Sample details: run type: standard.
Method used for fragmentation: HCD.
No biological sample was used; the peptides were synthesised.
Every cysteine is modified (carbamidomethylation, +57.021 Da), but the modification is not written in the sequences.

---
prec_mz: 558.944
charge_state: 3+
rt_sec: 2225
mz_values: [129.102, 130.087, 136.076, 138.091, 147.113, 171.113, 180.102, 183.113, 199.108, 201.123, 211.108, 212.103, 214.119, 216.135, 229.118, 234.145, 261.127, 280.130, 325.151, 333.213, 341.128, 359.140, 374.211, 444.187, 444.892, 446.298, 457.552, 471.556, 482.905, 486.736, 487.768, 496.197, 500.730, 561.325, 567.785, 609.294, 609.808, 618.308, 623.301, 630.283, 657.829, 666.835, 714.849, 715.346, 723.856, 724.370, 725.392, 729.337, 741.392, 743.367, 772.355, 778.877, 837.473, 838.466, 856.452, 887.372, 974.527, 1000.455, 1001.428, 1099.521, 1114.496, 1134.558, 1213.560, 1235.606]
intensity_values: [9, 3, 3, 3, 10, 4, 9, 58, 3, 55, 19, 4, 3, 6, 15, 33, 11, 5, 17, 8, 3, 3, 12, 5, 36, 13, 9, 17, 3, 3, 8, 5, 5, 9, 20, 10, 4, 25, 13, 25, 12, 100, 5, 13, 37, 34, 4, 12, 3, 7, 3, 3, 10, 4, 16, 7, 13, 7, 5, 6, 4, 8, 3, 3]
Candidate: EVNPTCHLYDLVSK
Probability: 0.99
Modifications: only the fixed ones
Formula: C73H115N19O24S
Calculated mass: 1673.8083 Da
Intensity explained: 63%
Observed mass: 1673.810 Da
Assigned peaks:
- y1-H2O, 129.102
- y1-NH3, 130.087
- imm Y, 136.076
- y1, 147.113
- internal PT-CO, 171.113
- internal PT, 199.108
- a2, 201.123
- b2-H2O, 211.108
- internal NP, 212.103
- internal VN, 214.119
- y2-H2O, 216.135
- b2, 229.118
- y2, 234.145
- b3-H2O, 325.151
- y3, 333.213
- internal PTC-H2O, 341.128
- internal PTC, 359.140
- y11+++, 444.892
- y4, 446.298
- y12+++, 482.905
- y8++, 487.768
- internal PTCH, 496.197
- y5, 561.325
- y9++, 567.785
- y10++, 618.308
- y11-H2O++, 657.829
- y11++, 666.835
- y12-H2O++, 714.849
- y12-NH3++, 715.346
- y12++, 723.856
- y7, 837.473
- y8, 974.527
- b9, 1114.496
- y9, 1134.558
- y10, 1235.606